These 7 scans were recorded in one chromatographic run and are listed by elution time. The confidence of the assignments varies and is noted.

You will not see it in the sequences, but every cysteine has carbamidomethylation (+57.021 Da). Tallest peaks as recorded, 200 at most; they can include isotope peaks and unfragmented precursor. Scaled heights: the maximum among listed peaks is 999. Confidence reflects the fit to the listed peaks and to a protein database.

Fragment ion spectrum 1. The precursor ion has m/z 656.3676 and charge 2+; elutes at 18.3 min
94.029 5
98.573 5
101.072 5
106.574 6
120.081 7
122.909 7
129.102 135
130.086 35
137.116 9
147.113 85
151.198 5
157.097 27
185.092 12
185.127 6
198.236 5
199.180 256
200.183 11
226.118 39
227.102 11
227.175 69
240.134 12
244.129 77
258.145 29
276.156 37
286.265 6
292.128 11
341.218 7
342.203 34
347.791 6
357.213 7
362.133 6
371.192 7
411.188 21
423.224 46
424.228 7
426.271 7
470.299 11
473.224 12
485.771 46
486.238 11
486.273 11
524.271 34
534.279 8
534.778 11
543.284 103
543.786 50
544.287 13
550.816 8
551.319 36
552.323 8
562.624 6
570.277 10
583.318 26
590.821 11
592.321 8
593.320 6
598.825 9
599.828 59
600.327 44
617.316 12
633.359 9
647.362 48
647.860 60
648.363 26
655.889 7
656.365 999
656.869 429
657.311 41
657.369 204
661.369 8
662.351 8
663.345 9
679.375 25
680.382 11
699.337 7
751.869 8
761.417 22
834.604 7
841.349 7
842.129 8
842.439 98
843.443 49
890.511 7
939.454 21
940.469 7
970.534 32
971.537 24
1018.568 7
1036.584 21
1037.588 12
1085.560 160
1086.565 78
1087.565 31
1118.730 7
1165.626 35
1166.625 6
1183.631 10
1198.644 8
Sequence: LIDKYQKFEK
Confidence: 0.99
Calculated mass: 1310.7234 Da
Mass error: -2.1 ppm
Intensity explained: 89%
Backbone bonds with an ion: 9 of 9
From protein: SCY1-like protein 2 (SCYL2, Q6P3W7)
Fragment ions:
- y1, 147.113
- y2, 276.156
- y3, 423.224
- y4, 551.319
- y5, 679.375
- y6, 842.439
- y7, 970.534
- y7++, 485.771
- y8, 1085.560
- y8++, 543.284
- y9, 1198.644
- y9++, 599.828
- b2, 227.175
- b3, 342.203
- b4, 470.299
- b5, 633.359
- b6, 761.417
- b8, 1036.584
- b9, 1165.626
- b9++, 583.318
- y1-H2O, 129.102
- y1-NH3, 130.086
- y2-H2O, 258.145
- y5-H2O, 661.369
- y5-NH3, 662.351
- y8-H2O++, 534.279
- y9-H2O++, 590.821
- b8-H2O, 1018.568
- a2, 199.180
- p-H2O++, 647.362
- p-NH3++, 647.860
- p++, 656.365
- internal-DK, 244.129
- internal-YQ, 292.128
- internal-IDK, 357.213
- imm Q, 101.072
- imm F, 120.081
- a2 13C, 200.183
- y3 13C, 424.228
- y7++ 13C, 486.273
- y8-H2O++ 13C, 534.778
- y8++ 13C, 543.786
- y8++ 13C2, 544.287
- y4 13C, 552.323
- y9++ 13C, 600.327
- p-NH3++ 13C, 648.363
- p++ 13C, 656.869
- p++ 13C2, 657.369
- y5 13C, 680.382
- y6 13C, 843.443
- y7 13C, 971.537
- b8 13C, 1037.588
- y8 13C, 1086.565
- y8 13C2, 1087.565
- b9 13C, 1166.625

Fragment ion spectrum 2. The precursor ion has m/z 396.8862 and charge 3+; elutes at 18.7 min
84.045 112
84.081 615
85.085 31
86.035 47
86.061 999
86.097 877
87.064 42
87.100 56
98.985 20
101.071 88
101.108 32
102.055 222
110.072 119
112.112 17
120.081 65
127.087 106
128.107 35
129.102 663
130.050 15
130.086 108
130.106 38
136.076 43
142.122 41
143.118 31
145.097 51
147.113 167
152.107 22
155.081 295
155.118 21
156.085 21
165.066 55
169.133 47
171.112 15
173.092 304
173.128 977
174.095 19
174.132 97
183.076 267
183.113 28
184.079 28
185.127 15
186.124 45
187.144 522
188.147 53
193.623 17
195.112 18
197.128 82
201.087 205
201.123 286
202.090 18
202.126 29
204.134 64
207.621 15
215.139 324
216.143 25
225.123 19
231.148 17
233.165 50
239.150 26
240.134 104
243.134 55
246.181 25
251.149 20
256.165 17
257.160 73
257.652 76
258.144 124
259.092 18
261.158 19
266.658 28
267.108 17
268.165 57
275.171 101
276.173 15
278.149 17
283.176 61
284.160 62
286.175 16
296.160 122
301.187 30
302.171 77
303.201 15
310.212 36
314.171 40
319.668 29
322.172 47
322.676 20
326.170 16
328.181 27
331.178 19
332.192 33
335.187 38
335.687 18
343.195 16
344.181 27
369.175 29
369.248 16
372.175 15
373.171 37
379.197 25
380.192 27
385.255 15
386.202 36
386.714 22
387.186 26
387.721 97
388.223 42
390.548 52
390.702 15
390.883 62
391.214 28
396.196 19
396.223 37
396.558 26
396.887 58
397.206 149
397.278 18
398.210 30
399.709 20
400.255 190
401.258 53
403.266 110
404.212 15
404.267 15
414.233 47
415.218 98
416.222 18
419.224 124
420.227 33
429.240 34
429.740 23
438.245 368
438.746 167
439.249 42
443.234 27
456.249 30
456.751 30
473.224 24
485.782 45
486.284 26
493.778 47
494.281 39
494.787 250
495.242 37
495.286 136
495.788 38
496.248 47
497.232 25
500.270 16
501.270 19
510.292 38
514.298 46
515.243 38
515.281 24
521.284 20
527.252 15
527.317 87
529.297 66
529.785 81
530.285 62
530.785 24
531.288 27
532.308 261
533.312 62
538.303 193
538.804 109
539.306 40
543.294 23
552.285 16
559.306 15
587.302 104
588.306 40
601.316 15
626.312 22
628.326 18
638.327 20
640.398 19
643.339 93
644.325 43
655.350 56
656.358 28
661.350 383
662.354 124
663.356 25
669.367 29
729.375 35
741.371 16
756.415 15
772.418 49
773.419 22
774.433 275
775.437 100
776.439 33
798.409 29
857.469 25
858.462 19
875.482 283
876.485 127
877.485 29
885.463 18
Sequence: (ac)-ASLTLEEKQK
Confidence: 0.99
Calculated mass: 1187.6398 Da
Mass error: -2.5 ppm
Intensity explained: 77%
Backbone bonds with an ion: 9 of 9
From protein: SCY1-like protein 2 (SCYL2, Q6P3W7)
Fragment ions:
- y1, 147.113
- y2, 275.171
- y3, 403.266
- y4, 532.308
- y4++, 266.658
- y5, 661.350
- y5++, 331.178
- y6, 774.433
- y6++, 387.721
- y7, 875.482
- y7++, 438.245
- y8++, 494.787
- y9++, 538.303
- b2, 201.087
- b3, 314.171
- b4, 415.218
- y1-H2O, 129.102
- y1-NH3, 130.086
- y2-H2O, 257.160
- y2-NH3, 258.144
- y3-H2O, 385.255
- y3-NH3++, 193.623
- y4-H2O, 514.298
- y4-NH3, 515.281
- y4-H2O++, 257.652
- y5-H2O, 643.339
- y5-NH3, 644.325
- y5-H2O++, 322.172
- y7-H2O, 857.469
- y7-NH3, 858.462
- y7-H2O++, 429.240
- y8-H2O++, 485.782
- y9-H2O++, 529.297
- y9-NH3++, 529.785
- b2-H2O, 183.076
- b3-H2O, 296.160
- b5-H2O, 510.292
- a1, 86.061
- a2, 173.092
- a3, 286.175
- p-H2O+++, 390.883
- p+++, 396.887
- internal-SL-CO, 173.128
- internal-SL-H2O, 183.113
- internal-LT-CO, 187.144
- internal-LT-H2O, 197.128
- internal-SL, 201.123
- internal-LT, 215.139
- internal-LE-H2O, 225.123
- internal-LE, 243.134
- internal-EE, 259.092
- internal-SLT-H2O, 284.160
- internal-SLT, 302.171
- internal-TLE-H2O, 326.170
- internal-TLE, 344.181
- internal-EEK-H2O, 369.175
- internal-LEE, 372.175
- internal-EKQ, 386.202
- internal-EEK, 387.186
- internal-TLEE, 473.224
- internal-LEEK, 500.270
- internal-EEKQ, 515.243
- imm E-H2O, 84.045
- imm K-NH3, 84.081
- imm L/I, 86.097
- imm Q, 101.071
- imm K, 101.108
- imm E, 102.055
- imm K-NH3 13C, 85.085
- a1 13C, 87.064
- imm L/I 13C, 87.100
- y1-H2O 13C, 130.106
- a2 13C, 174.095
- internal-SL-CO 13C, 174.132
- b2-H2O 13C, 184.079
- internal-LT-CO 13C, 188.147
- b2 13C, 202.090
- internal-SL 13C, 202.126
- internal-LT 13C, 216.143
- y2 13C, 276.173
- y5-H2O++ 13C, 322.676
- y6++ 13C, 388.223
- p-H2O+++ 13C, 391.214
- y3 13C, 404.267
- b4 13C, 416.222
- y7-H2O++ 13C, 429.740
- y7++ 13C, 438.746
- y7++ 13C2, 439.249
- y8-H2O++ 13C, 486.284
- y8++ 13C, 495.286
- y8++ 13C2, 495.788
- y9-NH3++ 13C, 530.285
- y9-NH3++ 13C2, 530.785
- y9-NH3++ 13C3, 531.288
- y4 13C, 533.312
- y9++ 13C, 538.804
- y9++ 13C2, 539.306
- y5 13C, 662.354
- y5 13C2, 663.356
- y6 13C, 775.437
- y6 13C2, 776.439
- y7 13C, 876.485
- y7 13C2, 877.485

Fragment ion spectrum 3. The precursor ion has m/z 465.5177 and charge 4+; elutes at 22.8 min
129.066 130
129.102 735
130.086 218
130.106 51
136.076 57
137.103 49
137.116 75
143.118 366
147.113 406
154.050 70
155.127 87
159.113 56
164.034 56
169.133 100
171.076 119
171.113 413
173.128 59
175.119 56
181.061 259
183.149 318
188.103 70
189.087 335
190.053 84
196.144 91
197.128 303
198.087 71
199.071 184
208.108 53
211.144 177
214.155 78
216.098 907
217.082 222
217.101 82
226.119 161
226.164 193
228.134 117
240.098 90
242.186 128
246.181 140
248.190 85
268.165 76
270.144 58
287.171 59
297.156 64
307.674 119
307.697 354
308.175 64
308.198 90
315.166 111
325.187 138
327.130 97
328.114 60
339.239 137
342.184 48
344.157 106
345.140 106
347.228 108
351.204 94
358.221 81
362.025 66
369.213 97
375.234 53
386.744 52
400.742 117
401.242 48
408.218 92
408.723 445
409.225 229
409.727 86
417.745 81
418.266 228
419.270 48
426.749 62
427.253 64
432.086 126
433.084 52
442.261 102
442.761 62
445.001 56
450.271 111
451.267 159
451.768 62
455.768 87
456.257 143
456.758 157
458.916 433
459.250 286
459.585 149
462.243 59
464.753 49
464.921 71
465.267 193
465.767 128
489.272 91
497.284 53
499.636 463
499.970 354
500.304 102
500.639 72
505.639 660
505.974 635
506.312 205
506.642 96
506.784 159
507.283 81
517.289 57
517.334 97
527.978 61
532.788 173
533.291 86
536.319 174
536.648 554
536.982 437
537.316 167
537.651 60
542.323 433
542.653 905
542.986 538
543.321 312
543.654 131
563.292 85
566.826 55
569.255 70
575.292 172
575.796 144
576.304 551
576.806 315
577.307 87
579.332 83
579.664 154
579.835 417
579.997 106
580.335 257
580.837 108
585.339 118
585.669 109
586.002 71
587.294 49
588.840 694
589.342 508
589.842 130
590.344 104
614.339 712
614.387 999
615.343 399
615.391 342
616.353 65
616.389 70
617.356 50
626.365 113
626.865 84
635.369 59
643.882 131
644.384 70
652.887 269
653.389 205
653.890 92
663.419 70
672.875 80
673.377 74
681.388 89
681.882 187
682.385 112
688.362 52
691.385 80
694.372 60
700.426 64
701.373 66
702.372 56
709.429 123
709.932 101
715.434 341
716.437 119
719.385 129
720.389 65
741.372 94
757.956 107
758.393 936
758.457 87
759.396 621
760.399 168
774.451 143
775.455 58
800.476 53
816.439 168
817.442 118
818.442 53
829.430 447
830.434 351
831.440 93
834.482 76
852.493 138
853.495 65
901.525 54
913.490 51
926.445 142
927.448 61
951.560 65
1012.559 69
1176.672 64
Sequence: SQQPLKPQVHTPVATVK at M+1
Confidence: 0.80
Runners-up: SQQ(deam)PLKPQVHTPVATVK (0.05)
A deamidated peptide is hard to tell from a heavier isotope of the unmodified one.
From protein: SCY1-like protein 2 (SCYL2, Q6P3W7)
Fragment ions for the leading candidate:
- y1, 147.113
- y2, 246.181
- y3, 347.228
- y4, 418.266
- y5, 517.334
- y6, 614.387
- y6++, 307.697
- y7, 715.434
- y7++, 358.221
- y8, 852.493
- y8++, 426.749
- y9, 951.560
- y11, 1176.672
- y11++, 588.840
- y12++, 652.887
- y13++, 709.429
- y14++, 757.956
- y14+++, 505.639
- b2, 216.098
- b3, 344.157
- y1-H2O, 129.102
- y1-NH3, 130.086
- y8-H2O, 834.482
- y8-H2O++, 417.745
- y11-H2O++, 579.835
- y12-H2O++, 643.882
- y13-H2O++, 700.426
- b2-H2O, 198.087
- b2-NH3, 199.071
- b3-NH3, 327.130
- a2, 188.103
- p++++, 465.267
- internal-PVA, 268.165
- internal-PQV, 325.187
- internal-PLK, 339.239
- internal-TPVA, 369.213
- internal-PQVH, 462.243
- internal-PQVHT, 563.292
- internal-PLKPQV, 663.419
- y1-H2O 13C, 130.106
- b2 13C, 217.101
- y6++ 13C, 308.198
- y4 13C, 419.270
- y8++ 13C, 427.253
- y14+++ 13C, 505.974
- y14+++ 13C2, 506.312
- y14+++ 13C3, 506.642
- y11-H2O++ 13C, 580.335
- y11-H2O++ 13C2, 580.837
- y11++ 13C, 589.342
- y11++ 13C2, 589.842
- y11++ 13C3, 590.344
- y6 13C, 615.391
- y6 13C2, 616.389
- y12-H2O++ 13C, 644.384
- y12++ 13C, 653.389
- y12++ 13C2, 653.890
- y13++ 13C, 709.932
- y7 13C, 716.437
- y14++ 13C, 758.457
- y8 13C, 853.495

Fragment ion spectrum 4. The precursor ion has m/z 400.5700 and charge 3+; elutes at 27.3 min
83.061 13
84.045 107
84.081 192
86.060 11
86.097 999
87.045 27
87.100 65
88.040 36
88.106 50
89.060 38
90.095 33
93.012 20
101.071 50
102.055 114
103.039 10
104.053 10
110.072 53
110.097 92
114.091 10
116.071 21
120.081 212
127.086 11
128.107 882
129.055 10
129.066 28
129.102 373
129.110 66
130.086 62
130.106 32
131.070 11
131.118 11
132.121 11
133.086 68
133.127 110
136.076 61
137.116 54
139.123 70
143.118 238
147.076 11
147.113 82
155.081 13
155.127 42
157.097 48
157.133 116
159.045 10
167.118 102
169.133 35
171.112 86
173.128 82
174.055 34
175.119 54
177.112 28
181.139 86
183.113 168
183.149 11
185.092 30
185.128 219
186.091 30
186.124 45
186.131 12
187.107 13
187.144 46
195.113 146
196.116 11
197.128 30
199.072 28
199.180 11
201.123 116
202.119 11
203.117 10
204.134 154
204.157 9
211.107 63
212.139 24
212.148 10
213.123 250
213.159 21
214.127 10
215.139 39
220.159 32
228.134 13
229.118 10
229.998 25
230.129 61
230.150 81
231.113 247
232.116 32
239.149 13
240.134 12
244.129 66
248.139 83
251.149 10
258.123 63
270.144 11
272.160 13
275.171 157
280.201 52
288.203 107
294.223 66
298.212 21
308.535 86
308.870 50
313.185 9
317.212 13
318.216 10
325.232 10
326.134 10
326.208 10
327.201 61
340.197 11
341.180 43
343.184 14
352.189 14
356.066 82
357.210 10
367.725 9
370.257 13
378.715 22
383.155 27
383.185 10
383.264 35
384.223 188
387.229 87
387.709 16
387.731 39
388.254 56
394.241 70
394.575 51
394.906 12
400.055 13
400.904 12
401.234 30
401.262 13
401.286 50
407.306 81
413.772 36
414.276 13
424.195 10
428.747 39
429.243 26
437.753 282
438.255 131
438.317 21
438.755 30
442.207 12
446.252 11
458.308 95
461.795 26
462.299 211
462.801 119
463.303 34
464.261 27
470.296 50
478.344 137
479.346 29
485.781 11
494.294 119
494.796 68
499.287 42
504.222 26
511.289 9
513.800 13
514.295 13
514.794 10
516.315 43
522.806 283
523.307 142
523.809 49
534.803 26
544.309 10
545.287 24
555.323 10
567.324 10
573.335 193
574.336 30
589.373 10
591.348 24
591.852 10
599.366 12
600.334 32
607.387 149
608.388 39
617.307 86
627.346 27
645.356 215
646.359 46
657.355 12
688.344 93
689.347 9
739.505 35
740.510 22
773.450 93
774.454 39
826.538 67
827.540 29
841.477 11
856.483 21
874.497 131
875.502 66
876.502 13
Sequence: (ac)-LGITKEQLAGK
Confidence: 0.99
Calculated mass: 1198.6921 Da
Mass error: -3.3 ppm
Intensity explained: 53%
Backbone bonds with an ion: 10 of 10
From protein: SCY1-like protein 2 (SCYL2, Q6P3W7)
Fragment ions:
- y1, 147.113
- y2, 204.134
- y3, 275.171
- y4, 388.254
- y5, 516.315
- y6, 645.356
- y7, 773.450
- y7++, 387.229
- y8, 874.497
- y8++, 437.753
- y9++, 494.294
- y10++, 522.806
- b2, 213.123
- b3, 326.208
- y1-H2O, 129.102
- y1-NH3, 130.086
- y2-H2O, 186.124
- y2-NH3, 187.107
- y5-NH3, 499.287
- y6-H2O, 627.346
- y7-NH3++, 378.715
- y8-H2O, 856.483
- y8-H2O++, 428.747
- y8-NH3++, 429.243
- y9-NH3++, 485.781
- y10-H2O++, 513.800
- y10-NH3++, 514.295
- b2-H2O, 195.113
- a1, 128.107
- a2, 185.128
- a3, 298.212
- internal-AG, 129.066
- internal-GI-CO, 143.118
- internal-GI, 171.112
- internal-IT-CO, 187.144
- internal-IT-H2O, 197.128
- internal-TK-H2O, 212.139
- internal-IT, 215.139
- internal-TK, 230.150
- internal-GIT, 272.160
- internal-QLA, 313.185
- imm E-H2O, 84.045
- imm K-NH3, 84.081
- imm L/I, 86.097
- imm Q, 101.071
- imm E, 102.055
- imm L/I 13C, 87.100
- y1-H2O 13C, 130.106
- a2 13C, 186.131
- b2-H2O 13C, 196.116
- b2 13C, 214.127
- y7++ 13C, 387.731
- y8++ 13C, 438.255
- y8++ 13C2, 438.755
- y9++ 13C, 494.796
- y10-NH3++ 13C, 514.794
- y10++ 13C, 523.307
- y10++ 13C2, 523.809
- y6 13C, 646.359
- y7 13C, 774.454
- y8 13C, 875.502
- y8 13C2, 876.502

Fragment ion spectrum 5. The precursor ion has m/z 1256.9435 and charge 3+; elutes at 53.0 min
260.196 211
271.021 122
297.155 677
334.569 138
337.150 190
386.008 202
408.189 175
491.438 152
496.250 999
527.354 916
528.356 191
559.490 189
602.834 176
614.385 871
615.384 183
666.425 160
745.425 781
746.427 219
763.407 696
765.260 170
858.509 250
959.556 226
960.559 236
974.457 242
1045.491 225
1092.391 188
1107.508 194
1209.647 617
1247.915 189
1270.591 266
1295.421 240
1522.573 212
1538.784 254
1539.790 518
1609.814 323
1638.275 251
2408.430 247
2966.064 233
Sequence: AQPGAAPGIYQQSAEASSSQGTAANSQSYTIMSPAVLK at M+1
Confidence: 0.85
Calculated mass: 3766.8108 Da
Intensity explained: 69%
Backbone bonds with an ion: 12 of 37
From protein: RNA-binding protein 10 (RBM10, P98175)
Fragment ions:
- y2, 260.196
- y5, 527.354
- y6, 614.385
- y7, 745.425
- y8, 858.509
- y9, 959.556
- y11, 1209.647
- y14, 1538.784
- y15, 1609.814
- b3, 297.155
- b6, 496.250
- b9, 763.407
- b4-NH3, 337.150
- b5-NH3, 408.189
- y5 13C, 528.356
- y6 13C, 615.384
- y7 13C, 746.427
- y9 13C, 960.559
- y14 13C, 1539.790

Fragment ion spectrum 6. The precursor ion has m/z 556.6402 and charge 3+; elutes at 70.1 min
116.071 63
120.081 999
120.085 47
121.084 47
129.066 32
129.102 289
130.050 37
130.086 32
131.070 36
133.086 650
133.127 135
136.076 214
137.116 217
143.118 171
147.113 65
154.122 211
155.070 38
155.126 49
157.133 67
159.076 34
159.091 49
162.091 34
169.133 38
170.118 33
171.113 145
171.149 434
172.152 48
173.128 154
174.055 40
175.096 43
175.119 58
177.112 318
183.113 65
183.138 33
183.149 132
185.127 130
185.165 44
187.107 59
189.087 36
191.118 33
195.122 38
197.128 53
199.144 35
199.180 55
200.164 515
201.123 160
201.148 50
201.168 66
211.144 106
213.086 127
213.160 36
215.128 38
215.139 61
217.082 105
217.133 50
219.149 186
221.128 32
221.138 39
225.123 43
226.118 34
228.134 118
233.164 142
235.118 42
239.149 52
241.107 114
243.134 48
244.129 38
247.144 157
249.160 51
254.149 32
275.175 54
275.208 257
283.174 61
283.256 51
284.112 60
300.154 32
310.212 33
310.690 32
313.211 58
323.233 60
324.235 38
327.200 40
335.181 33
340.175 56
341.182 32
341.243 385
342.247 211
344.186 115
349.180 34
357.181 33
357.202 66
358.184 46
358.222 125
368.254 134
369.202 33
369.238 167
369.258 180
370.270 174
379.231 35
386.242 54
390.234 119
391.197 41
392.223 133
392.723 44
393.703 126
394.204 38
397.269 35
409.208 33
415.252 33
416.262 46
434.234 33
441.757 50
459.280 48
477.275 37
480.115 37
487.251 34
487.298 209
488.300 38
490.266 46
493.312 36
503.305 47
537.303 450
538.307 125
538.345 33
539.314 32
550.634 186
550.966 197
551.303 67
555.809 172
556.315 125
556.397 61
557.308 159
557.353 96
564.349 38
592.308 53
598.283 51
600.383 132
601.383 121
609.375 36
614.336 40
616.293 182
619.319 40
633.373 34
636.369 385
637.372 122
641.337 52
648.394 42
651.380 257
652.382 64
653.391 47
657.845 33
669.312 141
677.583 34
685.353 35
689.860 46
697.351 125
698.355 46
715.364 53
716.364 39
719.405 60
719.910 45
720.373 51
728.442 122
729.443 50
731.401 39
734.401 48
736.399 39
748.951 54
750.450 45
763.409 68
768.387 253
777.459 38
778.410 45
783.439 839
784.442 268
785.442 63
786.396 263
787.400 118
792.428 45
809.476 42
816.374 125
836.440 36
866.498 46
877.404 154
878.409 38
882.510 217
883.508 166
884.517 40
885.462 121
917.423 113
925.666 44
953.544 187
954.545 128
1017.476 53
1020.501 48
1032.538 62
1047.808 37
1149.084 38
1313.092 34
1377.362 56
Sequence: (ac)-STKQEVAVFVFDKK
Confidence: 0.99
Calculated mass: 1666.8930 Da
Mass error: +3.4 ppm
Intensity explained: 38%
Backbone bonds with an ion: 12 of 13
From protein: SCY1-like protein 2 (SCYL2, Q6P3W7)
Fragment ions:
- y1, 147.113
- y2, 275.208
- y3, 390.234
- y4, 537.303
- y5, 636.369
- y6, 783.439
- y6++, 392.223
- y7, 882.510
- y7++, 441.757
- y8, 953.544
- y8++, 477.275
- y12++, 719.405
- b1, 130.050
- b4, 487.251
- b4++, 244.129
- b5, 616.293
- b6, 715.364
- b6++, 358.184
- b7, 786.396
- b7++, 393.703
- b8, 885.462
- b9, 1032.538
- b12++, 697.351
- y1-H2O, 129.102
- y1-NH3, 130.086
- y3-NH3++, 187.107
- b2-H2O, 213.086
- b5-H2O, 598.283
- b6-H2O++, 349.180
- b7-H2O, 768.387
- b8-H2O++, 434.234
- p-H2O+++, 550.634
- internal-EVA, 300.154
- internal-FDK, 391.197
- internal-VFDK, 490.266
- imm F, 120.081
- imm F 13C, 121.084
- y6++ 13C, 392.723
- b7++ 13C, 394.204
- y4 13C, 538.307
- y4 13C2, 539.314
- p-H2O+++ 13C, 550.966
- p-H2O+++ 13C2, 551.303
- y5 13C, 637.372
- b6 13C, 716.364
- y12++ 13C, 719.910
- y6 13C, 784.442
- y6 13C2, 785.442
- b7 13C, 787.400
- y7 13C, 883.508
- y7 13C2, 884.517
- y8 13C, 954.545

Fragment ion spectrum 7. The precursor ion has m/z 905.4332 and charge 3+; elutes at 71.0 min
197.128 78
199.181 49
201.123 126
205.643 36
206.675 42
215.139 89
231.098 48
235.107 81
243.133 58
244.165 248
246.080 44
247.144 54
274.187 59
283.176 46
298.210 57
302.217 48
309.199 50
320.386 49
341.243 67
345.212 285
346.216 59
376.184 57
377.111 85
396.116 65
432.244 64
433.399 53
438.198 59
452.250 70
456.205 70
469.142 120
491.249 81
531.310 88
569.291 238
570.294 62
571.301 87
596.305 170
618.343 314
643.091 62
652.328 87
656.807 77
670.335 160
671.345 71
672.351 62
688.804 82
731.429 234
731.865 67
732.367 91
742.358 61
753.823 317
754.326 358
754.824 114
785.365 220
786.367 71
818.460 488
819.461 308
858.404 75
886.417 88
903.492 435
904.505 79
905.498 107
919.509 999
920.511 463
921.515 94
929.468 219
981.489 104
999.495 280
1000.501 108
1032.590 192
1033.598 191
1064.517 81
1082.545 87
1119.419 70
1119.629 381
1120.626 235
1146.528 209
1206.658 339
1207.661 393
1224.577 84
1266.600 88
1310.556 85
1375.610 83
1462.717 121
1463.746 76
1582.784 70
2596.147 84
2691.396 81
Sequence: Q(deam)TKDLTDTLMDNMSSLTSLSVSTPK
Confidence: 0.85
Calculated mass: 2713.3038 Da
Mass error: -9.6 ppm
Intensity explained: 58%
Backbone bonds with an ion: 13 of 24
From protein: SCY1-like protein 2 (SCYL2, Q6P3W7)
Fragment ions:
- y2, 244.165
- y3, 345.212
- y4, 432.244
- y5, 531.310
- y6, 618.343
- y7, 731.429
- y8, 818.460
- y9, 919.509
- y10, 1032.590
- y11, 1119.629
- y12, 1206.658
- y20++, 1064.517
- b2, 231.098
- b4-H2O, 456.205
- b5-H2O, 569.291
- b6-H2O, 670.335
- b7-H2O, 785.365
- b8-H2O, 886.417
- b9-H2O, 999.495
- internal-LT-H2O, 197.128
- internal-SL, 201.123
- internal-LT, 215.139
- y3 13C, 346.216
- b5-H2O 13C, 570.294
- b7-H2O 13C, 786.367
- y8 13C, 819.461
- y9 13C, 920.511
- y9 13C2, 921.515
- b9-H2O 13C, 1000.501
- y10 13C, 1033.598
- y11 13C, 1120.626
- y12 13C, 1207.661

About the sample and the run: Origin (species): Homo sapiens. Experimental condition: strain: A549; material: cells; treatment: TNF-alpha; extract: FLAG-TNF receptor complex pull-down, in-gel digestion; method: SILAC labelling; fraction: 3. Protease for the digest: trypsin. Fragmentation by HCD.